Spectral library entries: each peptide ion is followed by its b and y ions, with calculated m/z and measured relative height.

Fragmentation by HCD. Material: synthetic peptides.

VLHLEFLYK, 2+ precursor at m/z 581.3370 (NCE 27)
147.113 6 y1
213.160 4 b2
310.176 7 y2
350.219 15 b3
423.260 1 y3
463.303 3 b4
475.261 100 y7^2
531.803 18 y8^2
570.329 3 y4
592.345 2 b5
699.371 7 y5
739.414 4 b6
812.455 16 y6
852.498 5 b7
949.514 14 y7
1015.561 2 b8

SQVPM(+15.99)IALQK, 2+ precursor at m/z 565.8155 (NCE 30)
147.113 4 y1
216.098 100 b2
275.171 2 y2
315.166 15 b3
388.255 3 y3
408.736 28 y7^2
458.270 5 y8^2
459.293 4 y4
572.377 4 y5
719.412 3 y6
816.465 69 y7
915.533 13 y8

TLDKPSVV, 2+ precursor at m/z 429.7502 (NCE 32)
118.086 43 y1
215.139 31 b2
217.155 14 y2
304.187 4 y3
330.166 7 b3
401.239 100 y4
458.261 4 b4
529.334 16 y5
642.346 14 b6
644.361 67 y6
741.414 9 b7
757.445 10 y7

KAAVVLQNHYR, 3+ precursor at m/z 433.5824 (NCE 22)
175.119 4 y1
200.139 5 b2
238.124 3 y3^2
271.176 1 b3
291.702 2 b6^2
295.146 4 y4^2
338.182 10 y2
359.175 4 y5^2
370.245 4 b4
415.717 13 y6^2
465.251 21 y7^2
469.313 16 b5
475.241 10 y3
481.283 4 b9^2
514.785 17 y8^2
550.304 60 y9^2
582.397 8 b6
585.823 100 y10^2
589.284 21 y4
710.456 2 b7
717.343 16 y5
824.499 1 b8
830.427 12 y6
929.495 6 y7

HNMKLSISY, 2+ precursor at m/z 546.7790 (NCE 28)
182.081 65 y1
252.109 42 b2
269.113 100 y2
312.668 5 b5^2
356.184 15 b6^2
382.197 10 y3
383.150 11 b3
412.726 26 b7^2
456.242 28 b8^2
511.245 16 b4
582.313 3 y5
624.329 19 b5
710.408 5 y6
711.361 28 b6
824.445 36 b7
841.449 24 y7
911.477 15 b8
955.492 35 y8

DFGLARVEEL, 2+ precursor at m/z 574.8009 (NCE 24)
132.102 27 y1
261.145 15 y2
263.103 53 b2
320.124 65 b3
390.187 5 y3
415.243 1 y7^2
433.208 22 b4
443.753 8 y8^2
444.732 6 b8^2
489.255 4 y4
504.245 7 b5
509.254 25 b9^2
517.287 7 y9^2
645.357 16 y5
660.346 9 b6
716.394 79 y6
759.415 11 b7
829.478 18 y7
886.499 100 y8
888.457 36 b8
1017.500 27 b9

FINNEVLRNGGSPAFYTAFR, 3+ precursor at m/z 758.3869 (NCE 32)
175.119 10 y1
261.160 9 b2
322.187 2 y2
375.203 4 b3
393.224 3 y3
486.751 7 y8^2
494.272 11 y4
618.288 2 b5
657.336 12 y5
722.360 10 y13^2
778.902 17 y14^2
804.404 17 y6
828.436 22 y15^2
875.441 12 y7
892.958 18 y16^2
949.979 26 y17^2
972.494 23 y8
986.542 2 b8
1007.000 100 y18^2
1059.526 4 y9
1063.542 10 y19^2
1116.547 3 y10
1173.569 4 y11
1214.628 3 b11
1287.612 5 y12
1301.660 4 b12

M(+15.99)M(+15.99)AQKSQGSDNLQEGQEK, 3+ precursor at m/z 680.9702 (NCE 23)
295.078 38 b2
419.183 12 b7^2
461.235 38 y4
494.174 12 b4
548.724 38 b10^2
590.278 62 y5
605.745 38 b11^2
662.287 62 b12^2
718.337 100 y6
726.316 25 b13^2
774.368 12 y14^2
790.838 12 b14^2
831.421 25 y7
838.398 25 y15^2
873.916 62 y16^2
945.464 25 y8
1204.544 12 y11

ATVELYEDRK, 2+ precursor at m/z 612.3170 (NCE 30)
147.113 3 y1
173.092 29 b2
272.160 7 b3
303.214 30 y2
355.677 3 y5^2
401.203 29 b4
412.219 13 y6^2
418.241 20 y3
476.740 22 y7^2
514.287 5 b5
526.275 46 y8^2
547.283 32 y4
576.798 18 y9^2
710.347 100 y5
806.393 6 b7
823.431 83 y6
921.420 1 b8
952.473 84 y7
1051.542 31 y8
1077.521 3 b9
1152.589 2 y9

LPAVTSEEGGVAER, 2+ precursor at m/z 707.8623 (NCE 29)
175.119 9 y1
211.144 22 b2
282.181 33 b3
375.199 5 y3
381.250 13 b4
474.267 1 y4
482.297 5 b5
531.289 3 y5
567.275 1 y11^2
588.310 19 y6
651.320 52 y13^2
698.372 2 b7
717.353 17 y7
827.415 1 b8
846.395 16 y8
933.427 44 y9
1034.475 100 y10
1133.543 33 y11
1204.580 43 y12
1301.633 7 y13